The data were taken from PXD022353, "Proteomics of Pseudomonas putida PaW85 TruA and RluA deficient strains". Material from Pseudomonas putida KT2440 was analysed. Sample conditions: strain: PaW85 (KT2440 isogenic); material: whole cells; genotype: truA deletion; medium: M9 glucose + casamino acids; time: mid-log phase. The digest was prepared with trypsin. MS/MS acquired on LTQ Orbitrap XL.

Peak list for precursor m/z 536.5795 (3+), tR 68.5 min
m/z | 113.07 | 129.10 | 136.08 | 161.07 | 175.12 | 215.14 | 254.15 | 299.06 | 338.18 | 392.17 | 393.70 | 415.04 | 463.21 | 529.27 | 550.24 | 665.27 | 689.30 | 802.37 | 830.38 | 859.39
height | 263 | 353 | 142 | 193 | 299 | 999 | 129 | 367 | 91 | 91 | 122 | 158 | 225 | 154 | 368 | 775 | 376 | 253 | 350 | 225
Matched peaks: 665.27 y6, 550.24 y5, 830.38 b8, 175.12 y1, 463.21 y4, 338.18 b3, 392.17 y3
Best match: VTHFSSNGLDSAC(+57.02)GR
Assignment confidence: firm, 99%
Modifications: carbamidomethylation on C13
Mass error: +0.5 ppm
Share of listed intensity explained: 37%
Organism: Pseudomonas putida
Measured neutral mass: 1606.717 Da
Residues the ladder does not order: V1-H3, F4-G8, C13-G14